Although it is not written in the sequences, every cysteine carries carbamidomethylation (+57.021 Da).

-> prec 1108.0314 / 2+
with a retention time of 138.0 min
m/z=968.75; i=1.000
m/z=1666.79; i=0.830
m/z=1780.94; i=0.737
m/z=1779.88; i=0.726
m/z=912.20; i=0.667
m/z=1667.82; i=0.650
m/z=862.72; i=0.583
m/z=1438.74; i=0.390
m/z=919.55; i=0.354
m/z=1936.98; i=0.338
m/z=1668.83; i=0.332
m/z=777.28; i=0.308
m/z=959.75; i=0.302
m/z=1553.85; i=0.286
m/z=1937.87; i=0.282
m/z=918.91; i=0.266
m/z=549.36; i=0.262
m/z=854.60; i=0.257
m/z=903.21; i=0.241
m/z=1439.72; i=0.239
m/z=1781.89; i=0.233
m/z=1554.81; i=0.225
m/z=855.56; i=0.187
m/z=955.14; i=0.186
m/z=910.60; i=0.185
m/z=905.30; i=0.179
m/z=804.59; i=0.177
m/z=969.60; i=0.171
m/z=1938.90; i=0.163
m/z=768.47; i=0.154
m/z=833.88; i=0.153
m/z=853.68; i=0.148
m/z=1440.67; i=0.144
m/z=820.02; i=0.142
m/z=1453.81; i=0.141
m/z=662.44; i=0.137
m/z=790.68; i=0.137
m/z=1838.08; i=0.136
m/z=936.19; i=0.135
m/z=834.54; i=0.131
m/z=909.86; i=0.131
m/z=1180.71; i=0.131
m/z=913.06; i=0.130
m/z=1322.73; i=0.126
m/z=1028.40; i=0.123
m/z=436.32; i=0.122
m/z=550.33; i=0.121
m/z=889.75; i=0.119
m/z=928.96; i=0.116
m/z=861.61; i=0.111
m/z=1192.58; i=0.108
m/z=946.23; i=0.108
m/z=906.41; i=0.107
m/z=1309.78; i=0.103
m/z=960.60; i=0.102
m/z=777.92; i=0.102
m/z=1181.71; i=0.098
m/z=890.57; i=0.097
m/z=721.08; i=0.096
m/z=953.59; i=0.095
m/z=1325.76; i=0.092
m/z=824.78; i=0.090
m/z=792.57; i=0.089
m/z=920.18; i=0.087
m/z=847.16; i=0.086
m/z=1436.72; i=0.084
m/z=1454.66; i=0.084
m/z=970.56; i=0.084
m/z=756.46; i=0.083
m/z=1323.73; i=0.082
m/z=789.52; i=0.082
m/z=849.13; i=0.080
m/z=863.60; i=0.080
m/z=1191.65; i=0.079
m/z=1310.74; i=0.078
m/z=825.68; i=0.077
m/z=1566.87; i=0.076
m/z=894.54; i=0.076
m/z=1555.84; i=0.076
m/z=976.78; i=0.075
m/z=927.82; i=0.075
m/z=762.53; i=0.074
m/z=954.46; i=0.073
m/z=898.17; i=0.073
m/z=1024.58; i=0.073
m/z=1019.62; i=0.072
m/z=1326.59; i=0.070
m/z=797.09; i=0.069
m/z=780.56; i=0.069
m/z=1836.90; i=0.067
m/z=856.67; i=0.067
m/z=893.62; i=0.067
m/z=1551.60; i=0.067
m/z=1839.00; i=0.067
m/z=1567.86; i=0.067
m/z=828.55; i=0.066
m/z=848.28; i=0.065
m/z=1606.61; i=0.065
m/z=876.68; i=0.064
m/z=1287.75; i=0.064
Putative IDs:
1) LDGAEYLMMREEDILGVFN 99%
Mods: none
Precursor mass error: +6.6 ppm
Explained intensity: 43%
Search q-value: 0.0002
Species: Bdellovibrio bacteriovorus
Measured neutral mass: 2214.048 Da
Stretches of unproven order: L1-Y6, F18-N19
Ion assignments: 968.75 is b17^2, 1666.79 is b14, 1780.94 is b15 13C, 1779.88 is b15, 1667.82 is b14 13C, 1438.74 is b12, 777.28 is y7 or b13^2, 1553.85 is b13, 549.36 is y5, 1439.72 is b12 13C, 1554.81 is b13 13C, 833.88 is b14^2, 1453.81 is y12, 662.44 is y6, 1180.71 is b10, 1322.73 is y11, 436.32 is y4, 550.33 is y5 13C, 1309.78 is b11, 1181.71 is b10 13C, 1436.72 is y12-NH3, 1454.66 is y12 13C, 1323.73 is y11 13C, 1191.65 is y10, 1310.74 is b11 13C, 1566.87 is y13, 762.53 is b7, 1024.58 is b9, 1836.90 is b16, 893.62 is b8, 1567.86 is y13 13C

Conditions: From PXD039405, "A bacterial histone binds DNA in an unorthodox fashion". Experimental condition: organism: Bdellovibrio bacteriovorus; material: cells; extract: sucrose gradient top fraction (soluble cytosolic proteins); method: LTQ Orbitrap Velos, CID, 120 min stepped gradient. The sample was digested using trypsin. Precursor fragmentation: CID. Fragment masses are of low resolution, good to about 0.5 m/z.